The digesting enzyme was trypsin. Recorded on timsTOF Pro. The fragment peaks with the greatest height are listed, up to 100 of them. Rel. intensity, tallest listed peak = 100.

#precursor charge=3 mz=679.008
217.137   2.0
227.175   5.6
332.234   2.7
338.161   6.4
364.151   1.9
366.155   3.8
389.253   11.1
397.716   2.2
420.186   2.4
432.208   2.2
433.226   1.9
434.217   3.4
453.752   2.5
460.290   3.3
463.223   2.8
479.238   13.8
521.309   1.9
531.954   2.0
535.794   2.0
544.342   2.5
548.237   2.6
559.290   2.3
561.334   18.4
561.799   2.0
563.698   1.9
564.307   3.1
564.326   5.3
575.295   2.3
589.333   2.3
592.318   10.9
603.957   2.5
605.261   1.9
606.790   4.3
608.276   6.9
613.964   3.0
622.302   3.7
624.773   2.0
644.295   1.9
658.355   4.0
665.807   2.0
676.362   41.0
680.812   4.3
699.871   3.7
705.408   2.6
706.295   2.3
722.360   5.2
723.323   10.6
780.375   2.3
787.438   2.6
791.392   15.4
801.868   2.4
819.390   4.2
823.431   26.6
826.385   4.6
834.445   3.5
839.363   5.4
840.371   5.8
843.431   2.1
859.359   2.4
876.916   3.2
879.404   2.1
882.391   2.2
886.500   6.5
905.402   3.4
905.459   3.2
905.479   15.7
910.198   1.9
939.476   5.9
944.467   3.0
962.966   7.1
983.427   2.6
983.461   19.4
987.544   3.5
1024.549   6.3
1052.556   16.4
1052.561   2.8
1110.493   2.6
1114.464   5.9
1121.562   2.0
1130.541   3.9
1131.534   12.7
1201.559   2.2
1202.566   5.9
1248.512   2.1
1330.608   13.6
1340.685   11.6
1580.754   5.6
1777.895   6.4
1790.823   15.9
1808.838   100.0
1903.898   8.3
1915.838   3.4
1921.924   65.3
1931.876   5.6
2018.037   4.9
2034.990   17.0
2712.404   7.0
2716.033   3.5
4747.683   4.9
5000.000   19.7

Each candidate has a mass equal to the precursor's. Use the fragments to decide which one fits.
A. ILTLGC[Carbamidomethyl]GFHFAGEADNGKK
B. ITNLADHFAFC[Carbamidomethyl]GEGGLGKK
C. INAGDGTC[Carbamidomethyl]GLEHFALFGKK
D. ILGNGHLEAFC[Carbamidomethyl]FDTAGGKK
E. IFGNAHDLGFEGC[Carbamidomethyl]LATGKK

Candidate D. Count of matched b and y ions: 5 for A, 4 for B, 2 for C, 23 for D and 6 for E.

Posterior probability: 0.99
Fragment annotation: {"b2": 227.175, "y3": 332.234, "int FDT": 364.151, "int GNGH": 366.155, "y4": 389.253, "y5": 460.290, "y6": 561.334, "a6": 564.326, "b6-17": 575.295, "b6": 592.318, "b11(2+)": 606.790, "y7-18": 658.355, "y12(2+)": 665.807, "y7": 676.362, "b7": 705.408, "y13(2+)": 722.360, "y15(2+)": 819.390, "y8": 823.431, "b8": 834.445, "b9": 905.479, "y9": 983.461, "b10": 1052.556, "y10": 1130.541, "y11": 1201.559, "y12": 1330.608, "y14": 1580.754, "y17-18": 1790.823, "y17": 1808.838, "y18-18": 1903.898, "y18": 1921.924}